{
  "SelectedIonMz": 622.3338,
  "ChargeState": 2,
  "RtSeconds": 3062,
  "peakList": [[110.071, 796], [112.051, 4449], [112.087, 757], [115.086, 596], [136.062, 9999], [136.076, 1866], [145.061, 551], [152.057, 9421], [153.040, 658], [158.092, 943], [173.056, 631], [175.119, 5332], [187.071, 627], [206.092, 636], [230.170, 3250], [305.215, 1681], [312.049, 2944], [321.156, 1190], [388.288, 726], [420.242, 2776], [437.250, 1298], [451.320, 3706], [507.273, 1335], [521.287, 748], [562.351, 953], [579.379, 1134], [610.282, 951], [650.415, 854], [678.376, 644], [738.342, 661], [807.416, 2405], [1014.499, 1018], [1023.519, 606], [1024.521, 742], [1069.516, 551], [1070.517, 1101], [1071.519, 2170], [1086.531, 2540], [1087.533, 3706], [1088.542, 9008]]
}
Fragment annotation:
112.087  imm R-NH3
136.076  imm Y
158.092  y1-NH3+
175.119  y1+
305.215  intact tag
321.156  y2-NH3+
437.250  y3+
678.376  b5+
807.416  b6+
Best candidate: (tmtpro)-GSTAGEVYR [probable]
Modifications: a TMTpro tag on the N-terminus | Chemical formula: C47[13C]7H87N13[15N]2O18 | Share of listed intensity explained: 19% | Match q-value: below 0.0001 | Species: Homo sapiens | Precursor neutral mass: 1242.653 Da

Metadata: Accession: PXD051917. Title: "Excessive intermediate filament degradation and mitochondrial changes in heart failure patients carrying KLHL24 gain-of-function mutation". Derived from Homo sapiens. enzyme=trypsin. Data were collected with HCD fragmentation on Orbitrap Exploris 480.